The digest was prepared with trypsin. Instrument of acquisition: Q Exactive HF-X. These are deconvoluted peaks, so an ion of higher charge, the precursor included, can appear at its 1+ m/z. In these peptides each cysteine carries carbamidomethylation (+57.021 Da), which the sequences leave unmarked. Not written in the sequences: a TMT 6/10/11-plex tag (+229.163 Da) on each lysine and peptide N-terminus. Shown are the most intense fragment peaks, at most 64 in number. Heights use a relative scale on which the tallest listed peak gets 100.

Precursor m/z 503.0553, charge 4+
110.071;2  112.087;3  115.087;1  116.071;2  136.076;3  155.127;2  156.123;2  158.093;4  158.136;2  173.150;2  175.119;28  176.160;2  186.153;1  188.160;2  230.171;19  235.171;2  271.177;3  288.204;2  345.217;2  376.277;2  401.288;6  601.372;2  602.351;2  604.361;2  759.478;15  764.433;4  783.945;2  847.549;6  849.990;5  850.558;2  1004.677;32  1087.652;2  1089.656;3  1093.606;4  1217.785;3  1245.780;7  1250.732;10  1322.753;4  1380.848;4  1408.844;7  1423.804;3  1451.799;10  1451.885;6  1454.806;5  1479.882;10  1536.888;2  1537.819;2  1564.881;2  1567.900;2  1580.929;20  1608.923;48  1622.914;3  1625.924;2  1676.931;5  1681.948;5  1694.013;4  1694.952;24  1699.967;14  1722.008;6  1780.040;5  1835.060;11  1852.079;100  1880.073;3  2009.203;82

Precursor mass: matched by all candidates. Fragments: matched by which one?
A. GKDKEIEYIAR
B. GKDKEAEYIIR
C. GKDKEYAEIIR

C - GKDKEYAEIIR. How many b and y ions does each candidate match? 6 for A, 10 for B and 12 for C.

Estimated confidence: 0.99
Peaks accounted for:
112.09 → immonium R-NH3
136.08 → immonium Y
158.09 → y1-NH3
175.12 → y1
230.17 → whole tag
271.18 → y2-NH3
288.20 → y2
401.29 → y3
601.37 → y5
759.48 → b3
764.43 → y6
1217.79 → a5
1245.78 → b5
1250.73 → y8
1380.85 → a6
1408.84 → b6
1451.89 → a7
1479.88 → b7
1580.93 → a8
1608.92 → b8
1694.01 → a9
1722.01 → b9
2009.20 → prec